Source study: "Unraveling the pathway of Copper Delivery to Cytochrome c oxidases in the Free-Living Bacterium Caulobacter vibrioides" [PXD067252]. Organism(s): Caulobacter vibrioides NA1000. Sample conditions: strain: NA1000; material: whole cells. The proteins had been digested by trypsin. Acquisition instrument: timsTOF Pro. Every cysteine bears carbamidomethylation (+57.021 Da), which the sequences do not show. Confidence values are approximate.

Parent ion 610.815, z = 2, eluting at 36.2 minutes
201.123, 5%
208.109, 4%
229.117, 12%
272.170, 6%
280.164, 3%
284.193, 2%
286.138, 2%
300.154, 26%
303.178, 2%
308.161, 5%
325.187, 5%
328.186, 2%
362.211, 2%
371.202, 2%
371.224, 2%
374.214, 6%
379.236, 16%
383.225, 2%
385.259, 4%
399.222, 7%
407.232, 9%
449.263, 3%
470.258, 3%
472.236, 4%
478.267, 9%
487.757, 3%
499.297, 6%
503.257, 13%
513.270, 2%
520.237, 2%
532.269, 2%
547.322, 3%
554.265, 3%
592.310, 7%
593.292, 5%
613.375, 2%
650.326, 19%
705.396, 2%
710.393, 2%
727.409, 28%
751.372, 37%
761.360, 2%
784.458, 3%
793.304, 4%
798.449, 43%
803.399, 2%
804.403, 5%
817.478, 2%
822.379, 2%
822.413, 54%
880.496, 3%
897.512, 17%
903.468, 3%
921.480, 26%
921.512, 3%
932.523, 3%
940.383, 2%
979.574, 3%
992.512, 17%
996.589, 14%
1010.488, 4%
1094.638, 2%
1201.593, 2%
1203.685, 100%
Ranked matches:
  DLAVATFEAAGR, probability 99%
Chemical formula: C53H85N15O18
Share of listed intensity explained: 40%
Protein match: ADP-L-glycero-D-manno-heptose-6-epimerase (hldD, A0A0H3C831)
Location: 263-274
Protein's organism: Caulobacter vibrioides
Observed mass: 1219.615 Da
Order taken from the database: D1-L2, A10-R12
Explained peaks: 201.123: a2, 229.117: b2, 300.154: b3, 303.178: y3, 374.214: y4, 399.222: b4, 470.258: b5, 487.757: y10-H2O^2, 503.257: y5, 650.326: y6, 751.372: y7, 804.403: y8-H2O, 822.413: y8, 903.468: y9-H2O, 921.480: y9, 992.512: y10